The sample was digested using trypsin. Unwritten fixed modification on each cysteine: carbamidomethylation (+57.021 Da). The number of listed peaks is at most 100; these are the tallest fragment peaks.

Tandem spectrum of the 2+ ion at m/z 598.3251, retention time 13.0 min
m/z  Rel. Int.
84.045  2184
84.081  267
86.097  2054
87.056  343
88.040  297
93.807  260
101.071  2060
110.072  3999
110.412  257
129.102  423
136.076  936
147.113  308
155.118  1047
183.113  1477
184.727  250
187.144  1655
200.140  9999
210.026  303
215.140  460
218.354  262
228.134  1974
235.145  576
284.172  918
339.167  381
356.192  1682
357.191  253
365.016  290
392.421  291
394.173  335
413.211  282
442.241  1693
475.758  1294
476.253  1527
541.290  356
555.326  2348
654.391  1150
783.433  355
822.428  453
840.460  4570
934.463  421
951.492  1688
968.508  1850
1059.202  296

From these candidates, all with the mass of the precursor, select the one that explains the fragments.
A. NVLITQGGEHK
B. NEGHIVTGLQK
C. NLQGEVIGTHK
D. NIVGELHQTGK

Candidate C, NLQGEVIGTHK.

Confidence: 99%
What each peak is: 200.140: a2 | 840.460: y8 | 110.072: imm H | 555.326: y5 | 84.045: imm E-H2O | 101.071: imm Q | 86.097: imm L/I | 228.134: b2 | 968.508: y9 | 442.241: y4 | 951.492: y9-NH3 | 356.192: b3 | 476.253: y9-NH3²⁺ | 475.758: y9-H2O²⁺ | 654.391: y6 | 284.172: y2 | 129.102: y1-H2O | 339.167: b3-NH3 | 783.433: y7 | 87.056: a1 | 147.113: y1 | 413.211: b4 | 84.081: imm K-NH3